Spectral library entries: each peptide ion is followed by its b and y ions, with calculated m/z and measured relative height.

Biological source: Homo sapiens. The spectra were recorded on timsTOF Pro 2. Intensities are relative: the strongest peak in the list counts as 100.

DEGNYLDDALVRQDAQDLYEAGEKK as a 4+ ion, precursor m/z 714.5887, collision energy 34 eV
m/z 275.208 int 93 annotation y2
m/z 302.098 int 61 annotation b3
m/z 416.141 int 55 annotation b4
m/z 461.272 int 51 annotation y4
m/z 532.309 int 39 annotation y5
m/z 579.205 int 67 annotation b5
m/z 661.352 int 36 annotation y6
m/z 824.415 int 28 annotation y7
m/z 825.908 int 80 annotation y14 2+
m/z 931.984 int 74 annotation y16 2+
m/z 937.499 int 48 annotation y8
m/z 967.503 int 36 annotation y17 2+
m/z 1025.016 int 6 annotation y18 2+
m/z 1052.526 int 52 annotation y9
m/z 1082.529 int 100 annotation y19 2+
m/z 1139.072 int 42 annotation y20 2+

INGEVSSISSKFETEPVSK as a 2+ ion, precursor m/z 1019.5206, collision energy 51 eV
m/z 414.198 int 100 annotation b4
m/z 430.266 int 17 annotation y4
m/z 513.267 int 37 annotation b5
m/z 559.309 int 35 annotation y5
m/z 600.299 int 47 annotation b6
m/z 660.356 int 75 annotation y6
m/z 687.331 int 68 annotation b7
m/z 789.399 int 34 annotation y7
m/z 800.415 int 39 annotation b8
m/z 936.467 int 38 annotation y8
m/z 1238.626 int 8 annotation y11
m/z 1438.742 int 28 annotation y13
m/z 1525.774 int 37 annotation y14

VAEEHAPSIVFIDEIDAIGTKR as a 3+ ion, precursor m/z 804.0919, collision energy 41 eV
m/z 323.206 int 33 annotation y6 2+
m/z 411.193 int 21 annotation b8 2+
m/z 437.261 int 43 annotation y8 2+
m/z 461.283 int 78 annotation y4
m/z 467.735 int 33 annotation b9 2+
m/z 501.783 int 23 annotation y9 2+
m/z 517.269 int 41 annotation b10 2+
m/z 559.296 int 40 annotation y10 2+
m/z 566.257 int 34 annotation b5
m/z 574.367 int 77 annotation y5
m/z 590.803 int 27 annotation b11 2+
m/z 615.838 int 31 annotation y11 2+
m/z 637.294 int 39 annotation b6
m/z 645.404 int 22 annotation y6
m/z 647.346 int 33 annotation b12 2+
m/z 689.372 int 16 annotation y12 2+
m/z 704.859 int 22 annotation b13 2+
m/z 734.347 int 25 annotation b7
m/z 738.906 int 36 annotation y13 2+
m/z 760.431 int 70 annotation y7
m/z 769.380 int 14 annotation b14 2+
m/z 821.379 int 12 annotation b8
m/z 873.515 int 100 annotation y8
m/z 883.436 int 32 annotation b16 2+
m/z 887.491 int 19 annotation y16 2+
m/z 918.954 int 28 annotation b17 2+
m/z 923.009 int 25 annotation y17 2+
m/z 934.463 int 51 annotation b9
m/z 991.539 int 18 annotation y18 2+
m/z 1002.558 int 20 annotation y9
m/z 1033.531 int 50 annotation b10
m/z 1117.585 int 46 annotation y10
m/z 1118.578 int 39 annotation b21 2+
m/z 1120.582 int 25 annotation y20 2+
m/z 1180.600 int 21 annotation b11
m/z 1230.669 int 28 annotation y11
m/z 1377.737 int 9 annotation y12
m/z 1408.711 int 15 annotation b13
m/z 1537.753 int 15 annotation b14

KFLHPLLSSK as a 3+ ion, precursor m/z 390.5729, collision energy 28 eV
m/z 312.187 int 72 annotation b5 2+
m/z 321.177 int 63 annotation y3
m/z 368.729 int 67 annotation b6 2+
m/z 434.261 int 100 annotation y4
m/z 512.303 int 32 annotation b9 2+
m/z 526.314 int 50 annotation b4
m/z 547.345 int 65 annotation y5
m/z 644.398 int 56 annotation y6
m/z 781.457 int 25 annotation y7
m/z 849.535 int 13 annotation b7

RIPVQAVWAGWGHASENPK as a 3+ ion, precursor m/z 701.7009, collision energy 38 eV
m/z 244.166 int 29 annotation y2
m/z 297.690 int 33 annotation b5 2+
m/z 333.208 int 57 annotation b6 2+
m/z 358.208 int 17 annotation y3
m/z 382.742 int 32 annotation b7 2+
m/z 391.693 int 67 annotation y7 2+
m/z 420.204 int 32 annotation y8 2+
m/z 466.314 int 26 annotation b4
m/z 475.782 int 27 annotation b8 2+
m/z 487.251 int 9 annotation y4
m/z 511.301 int 36 annotation b9 2+
m/z 513.244 int 41 annotation y9 2+
m/z 541.754 int 30 annotation y10 2+
m/z 574.283 int 31 annotation y5
m/z 577.273 int 32 annotation y11 2+
m/z 594.372 int 39 annotation b5
m/z 632.851 int 42 annotation b11 2+
m/z 645.320 int 48 annotation y6
m/z 661.362 int 22 annotation b12 2+
m/z 665.409 int 65 annotation b6
m/z 670.313 int 33 annotation y12 2+
m/z 719.847 int 25 annotation y13 2+
m/z 729.891 int 28 annotation b13 2+
m/z 755.365 int 20 annotation y14 2+
m/z 764.478 int 100 annotation b7
m/z 765.410 int 18 annotation b14 2+
m/z 782.379 int 16 annotation y7
m/z 808.926 int 18 annotation b15 2+
m/z 839.401 int 37 annotation y8
m/z 873.447 int 35 annotation b16 2+
m/z 917.455 int 19 annotation y17 2+
m/z 930.469 int 26 annotation b17 2+
m/z 950.557 int 28 annotation b8
m/z 978.995 int 26 annotation b18 2+
m/z 1021.594 int 23 annotation b9
m/z 1025.480 int 15 annotation y9
m/z 1078.616 int 25 annotation b10
m/z 1082.501 int 41 annotation y10
m/z 1153.538 int 13 annotation y11
m/z 1264.695 int 17 annotation b11
m/z 1321.716 int 6 annotation b12
m/z 1339.618 int 24 annotation y12
m/z 1637.782 int 6 annotation y15

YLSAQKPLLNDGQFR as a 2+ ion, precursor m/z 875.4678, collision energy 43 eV
m/z 277.155 int 65 annotation b2
m/z 507.267 int 86 annotation y4
m/z 563.282 int 100 annotation b5
m/z 691.377 int 75 annotation b6
m/z 736.337 int 29 annotation y6
m/z 788.430 int 62 annotation b7
m/z 1059.558 int 50 annotation y9
m/z 1187.653 int 21 annotation y10

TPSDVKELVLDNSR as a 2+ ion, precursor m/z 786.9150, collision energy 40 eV
m/z 376.194 int 34 annotation y3
m/z 401.167 int 76 annotation b4
m/z 491.221 int 56 annotation y4
m/z 500.235 int 60 annotation b5
m/z 604.305 int 31 annotation y5
m/z 628.330 int 40 annotation b6
m/z 703.373 int 43 annotation y6
m/z 757.373 int 68 annotation b7
m/z 816.457 int 57 annotation y7
m/z 870.457 int 77 annotation b8
m/z 945.500 int 59 annotation y8
m/z 969.525 int 29 annotation b9
m/z 1073.595 int 95 annotation y9
m/z 1082.609 int 23 annotation b10
m/z 1172.663 int 100 annotation y10
m/z 1197.636 int 22 annotation b11
m/z 1374.722 int 37 annotation y12

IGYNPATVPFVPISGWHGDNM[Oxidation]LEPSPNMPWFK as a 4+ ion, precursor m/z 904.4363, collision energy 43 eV
m/z 294.181 int 41 annotation y2
m/z 411.702 int 6 annotation y6 2+
m/z 460.228 int 59 annotation y7 2+
m/z 552.271 int 68 annotation y9 2+
m/z 577.313 int 39 annotation y4
m/z 708.354 int 23 annotation y5
m/z 717.357 int 47 annotation b7
m/z 816.425 int 53 annotation b8
m/z 822.397 int 100 annotation y6
m/z 913.478 int 32 annotation b9
m/z 919.449 int 35 annotation y7
m/z 958.427 int 44 annotation y16 2+
m/z 1006.482 int 46 annotation y8
m/z 1060.546 int 16 annotation b10
m/z 1103.534 int 35 annotation y9
m/z 1135.539 int 61 annotation b21 2+
m/z 1159.615 int 34 annotation b11
m/z 1348.644 int 36 annotation b25 2+
m/z 1699.884 int 15 annotation b16

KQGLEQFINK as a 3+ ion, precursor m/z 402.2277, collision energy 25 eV
m/z 261.156 int 45 annotation y2
m/z 261.158 int 32 annotation y4 2+
m/z 278.658 int 85 annotation b5 2+
m/z 314.182 int 39 annotation b3
m/z 374.240 int 85 annotation y3
m/z 427.266 int 37 annotation b4
m/z 521.308 int 100 annotation y4
m/z 556.309 int 50 annotation b5
m/z 649.367 int 46 annotation y5
m/z 684.367 int 45 annotation b6
m/z 778.409 int 23 annotation y6
m/z 831.436 int 31 annotation b7